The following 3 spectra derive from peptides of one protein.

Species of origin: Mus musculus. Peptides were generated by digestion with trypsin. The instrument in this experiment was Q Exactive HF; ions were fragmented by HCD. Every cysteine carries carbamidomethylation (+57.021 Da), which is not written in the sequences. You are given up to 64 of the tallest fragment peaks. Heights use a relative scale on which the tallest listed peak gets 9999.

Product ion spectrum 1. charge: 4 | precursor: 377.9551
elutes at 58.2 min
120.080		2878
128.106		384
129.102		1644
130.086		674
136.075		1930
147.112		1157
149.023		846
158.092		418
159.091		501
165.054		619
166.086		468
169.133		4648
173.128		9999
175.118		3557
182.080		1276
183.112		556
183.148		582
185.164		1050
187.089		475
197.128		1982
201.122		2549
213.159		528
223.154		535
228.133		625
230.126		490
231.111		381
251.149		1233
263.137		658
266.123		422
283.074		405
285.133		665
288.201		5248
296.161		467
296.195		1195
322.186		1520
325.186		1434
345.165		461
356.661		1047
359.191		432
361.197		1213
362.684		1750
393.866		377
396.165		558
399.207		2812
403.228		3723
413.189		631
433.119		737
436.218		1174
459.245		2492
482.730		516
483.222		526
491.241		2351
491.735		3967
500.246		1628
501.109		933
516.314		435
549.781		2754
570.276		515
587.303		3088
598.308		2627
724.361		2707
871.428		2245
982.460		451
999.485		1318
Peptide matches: {"LSLPVQFHQHFR": "very high"}
Peak labels:
120.080		2878 imm. F
128.106		384 ?
129.102		1644 ?
130.086		674 ?
136.075		1930 ?
147.112		1157 ?
149.023		846 ?
158.092		418 y1-NH3
159.091		501 ?
165.054		619 ?
166.086		468 ?
169.133		4648 internal PV-CO
173.128		9999 a2
175.118		3557 y1
182.080		1276 ?
183.112		556 b2-H2O
183.148		582 ?
185.164		1050 ?
187.089		475 ?
197.128		1982 internal PV
201.122		2549 b2
213.159		528 ?
223.154		535 ?
228.133		625 internal VQ
230.126		490 y3²⁺
231.111		381 ?
251.149		1233 ?
263.137		658 ?
266.123		422 internal HQ
283.074		405 ?
285.133		665 internal FH
288.201		5248 ?
296.161		467 ?
296.195		1195 b3-H2O
322.186		1520 y2
325.186		1434 internal PVQ
345.165		461 ?
356.661		1047 ?
359.191		432 ?
361.197		1213 ?
362.684		1750 y5²⁺
393.866		377 ?
396.165		558 ?
399.207		2812 y9³⁺
403.228		3723 ?
413.189		631 internal QFH
433.119		737 ?
436.218		1174 y6²⁺
459.245		2492 y3
482.730		516 ?
483.222		526 ?
491.241		2351 ?
491.735		3967 y7-NH3²⁺
500.246		1628 y7²⁺
501.109		933 ?
516.314		435 ?
549.781		2754 y8²⁺
570.276		515 y4-NH3
587.303		3088 y4
598.308		2627 y9²⁺
724.361		2707 y5
871.428		2245 y6
982.460		451 y7-NH3
999.485		1318 y7

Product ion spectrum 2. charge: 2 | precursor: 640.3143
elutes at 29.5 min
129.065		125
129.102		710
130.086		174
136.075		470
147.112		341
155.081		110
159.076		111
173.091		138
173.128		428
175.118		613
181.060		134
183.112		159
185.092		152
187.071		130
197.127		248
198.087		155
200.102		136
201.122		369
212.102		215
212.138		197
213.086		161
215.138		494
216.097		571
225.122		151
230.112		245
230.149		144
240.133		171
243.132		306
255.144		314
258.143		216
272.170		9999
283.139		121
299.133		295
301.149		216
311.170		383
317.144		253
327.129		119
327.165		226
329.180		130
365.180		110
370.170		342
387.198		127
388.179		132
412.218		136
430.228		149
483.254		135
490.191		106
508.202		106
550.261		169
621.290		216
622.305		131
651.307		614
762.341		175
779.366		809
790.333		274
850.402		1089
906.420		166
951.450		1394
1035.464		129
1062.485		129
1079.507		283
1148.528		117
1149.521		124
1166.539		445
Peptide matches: {"ISQTAQTYDPR": "very high"}
Peak labels:
129.065		125 ?
129.102		710 ?
130.086		174 ?
136.075		470 imm. Y
147.112		341 ?
155.081		110 internal TA-H2O
159.076		111 ?
173.091		138 internal TA
173.128		428 a2
175.118		613 y1
181.060		134 ?
183.112		159 b2-H2O
185.092		152 internal DP-CO
187.071		130 ?
197.127		248 ?
198.087		155 internal SQ-H2O
200.102		136 internal AQ
201.122		369 b2
212.102		215 internal QT-H2O
212.138		197 ?
213.086		161 internal DP
215.138		494 ?
216.097		571 internal SQ
225.122		151 ?
230.112		245 internal QT
230.149		144 ?
240.133		171 ?
243.132		306 ?
255.144		314 y2-NH3
258.143		216 ?
272.170		9999 y2
283.139		121 internal QTA-H2O
299.133		295 internal SQT-H2O
301.149		216 internal QTA
311.170		383 b3-H2O
317.144		253 internal SQT
327.129		119 ?
327.165		226 ?
329.180		130 b3
365.180		110 ?
370.170		342 y3-NH3
387.198		127 y3
388.179		132 internal SQTA
412.218		136 b4-H2O
430.228		149 b4
483.254		135 b5-H2O
490.191		106 ?
508.202		106 internal QTYD
550.261		169 y4
621.290		216 ?
622.305		131 ?
651.307		614 y5
762.341		175 y6-NH3
779.366		809 y6
790.333		274 ?
850.402		1089 y7
906.420		166 ?
951.450		1394 y8
1035.464		129 ?
1062.485		129 y9-NH3
1079.507		283 y9
1148.528		117 y10-H2O
1149.521		124 y10-NH3
1166.539		445 y10

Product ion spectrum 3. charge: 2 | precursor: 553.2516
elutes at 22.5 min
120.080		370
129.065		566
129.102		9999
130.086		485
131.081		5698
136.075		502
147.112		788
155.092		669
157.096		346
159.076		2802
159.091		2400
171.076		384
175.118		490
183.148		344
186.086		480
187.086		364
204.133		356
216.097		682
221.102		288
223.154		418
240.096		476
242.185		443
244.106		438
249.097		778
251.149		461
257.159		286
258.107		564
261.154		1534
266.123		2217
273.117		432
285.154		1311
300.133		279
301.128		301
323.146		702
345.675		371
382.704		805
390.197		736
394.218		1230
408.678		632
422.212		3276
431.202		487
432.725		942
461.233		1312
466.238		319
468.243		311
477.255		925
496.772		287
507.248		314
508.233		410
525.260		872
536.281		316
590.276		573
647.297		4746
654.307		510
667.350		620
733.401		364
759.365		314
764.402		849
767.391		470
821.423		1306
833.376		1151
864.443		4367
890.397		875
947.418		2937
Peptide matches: {"SAGGWGEAEGGK": "high"}
Peak labels:
120.080		370 ?
129.065		566 ?
129.102		9999 y1-H2O
130.086		485 y1-NH3
131.081		5698 a2
136.075		502 ?
147.112		788 y1
155.092		669 ?
157.096		346 ?
159.076		2802 b2
159.091		2400 imm. W
171.076		384 ?
175.118		490 ?
183.148		344 ?
186.086		480 internal AGG
187.086		364 ?
204.133		356 y2
216.097		682 b3
221.102		288 ?
223.154		418 ?
240.096		476 internal GEA-H2O
242.185		443 ?
244.106		438 ?
249.097		778 ?
251.149		461 ?
257.159		286 ?
258.107		564 internal GEA
261.154		1534 y3
266.123		2217 ?
273.117		432 b4
285.154		1311 ?
300.133		279 ?
301.128		301 internal GGW
323.146		702 ?
345.675		371 ?
382.704		805 ?
390.197		736 y4
394.218		1230 ?
408.678		632 y8-NH3²⁺
422.212		3276 ?
431.202		487 ?
432.725		942 ?
461.233		1312 y5
466.238		319 ?
468.243		311 ?
477.255		925 ?
496.772		287 ?
507.248		314 ?
508.233		410 ?
525.260		872 ?
536.281		316 ?
590.276		573 y6
647.297		4746 y7
654.307		510 ?
667.350		620 ?
733.401		364 ?
759.365		314 ?
764.402		849 ?
767.391		470 ?
821.423		1306 ?
833.376		1151 y8
864.443		4367 ?
890.397		875 y9
947.418		2937 y10

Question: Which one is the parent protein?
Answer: Ryanodine receptor 1 (Ryr1, E9PZQ0).